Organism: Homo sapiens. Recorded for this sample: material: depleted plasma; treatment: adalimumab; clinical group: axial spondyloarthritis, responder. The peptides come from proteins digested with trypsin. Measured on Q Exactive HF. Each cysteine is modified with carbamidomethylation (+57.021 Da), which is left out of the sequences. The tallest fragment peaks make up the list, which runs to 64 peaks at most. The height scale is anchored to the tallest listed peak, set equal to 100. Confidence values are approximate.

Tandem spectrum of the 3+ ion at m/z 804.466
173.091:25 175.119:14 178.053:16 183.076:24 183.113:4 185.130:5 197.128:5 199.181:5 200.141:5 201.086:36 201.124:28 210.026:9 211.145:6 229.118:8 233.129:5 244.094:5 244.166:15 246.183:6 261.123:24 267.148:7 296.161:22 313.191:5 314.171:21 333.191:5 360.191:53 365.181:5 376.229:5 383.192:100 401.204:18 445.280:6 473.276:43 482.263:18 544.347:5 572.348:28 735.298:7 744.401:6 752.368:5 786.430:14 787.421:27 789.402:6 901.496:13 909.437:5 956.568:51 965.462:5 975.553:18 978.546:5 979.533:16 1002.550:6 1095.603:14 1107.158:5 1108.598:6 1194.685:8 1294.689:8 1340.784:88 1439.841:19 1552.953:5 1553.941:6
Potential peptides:
#1 (+26)-SSLSVPYVIVPLKTGLQEVEVK	0.40
Precursor neutral mass: 2410.376 Da
Peak annotations: a2 (173.091); b2-H2O (183.076); internal SL-H2O (183.113); internal VP (197.128); b2 (201.086); internal SL (201.124); internal PL (211.145); internal EV (229.118); internal PY-CO (233.129); y2 (246.183); internal PY (261.123); b3-H2O (296.161); b3 (314.171); internal VPY (360.191); b4-H2O (383.192); b4 (401.204); internal PYVI (473.276); b5-H2O (482.263); internal PYVIV (572.348); y8 (901.496); y17^2 (956.568); y9 (1002.550); y12 (1340.784); y13 (1439.841); y14 (1552.953)